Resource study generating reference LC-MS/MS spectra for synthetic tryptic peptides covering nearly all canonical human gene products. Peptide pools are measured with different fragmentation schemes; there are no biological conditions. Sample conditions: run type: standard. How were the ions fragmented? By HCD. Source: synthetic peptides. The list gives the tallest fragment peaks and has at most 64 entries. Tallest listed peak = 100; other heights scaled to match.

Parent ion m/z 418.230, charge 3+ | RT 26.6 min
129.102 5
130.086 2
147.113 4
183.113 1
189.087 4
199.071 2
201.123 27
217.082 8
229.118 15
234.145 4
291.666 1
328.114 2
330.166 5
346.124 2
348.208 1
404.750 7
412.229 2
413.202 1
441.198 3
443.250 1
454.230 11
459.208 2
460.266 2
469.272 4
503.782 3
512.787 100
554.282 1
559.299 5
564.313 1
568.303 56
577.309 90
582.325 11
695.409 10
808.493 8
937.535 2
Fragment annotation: y1-H2O 129.102, y1-NH3 130.086, y1 147.113, int ES-CO 189.087, int ES-H2O 199.071, a2 201.123, int ES 217.082, b2 229.118, y2 234.145, y5++ 291.666, int ESE-H2O 328.114, int SEL 330.166, int ESE 346.124, y6++ 348.208, y7++ 404.750, parent-H2O+++ 412.229, int SELL 443.250, y4 454.230, int ESEL 459.208, y8-H2O++ 460.266, y8++ 469.272, y9-H2O++ 503.782, y9++ 512.787, y5-H2O 564.313, y10-H2O++ 568.303, y10++ 577.309, y5 582.325, y6 695.409, y7 808.493, y8 937.535
Best candidate: VESELLKGYSK
Assignment confidence: 0.99
Molecular formula: C56H93N13O19; Calculated mass: 1251.6711 Da; Explained intensity: 97%; Measured neutral mass: 1251.668 Da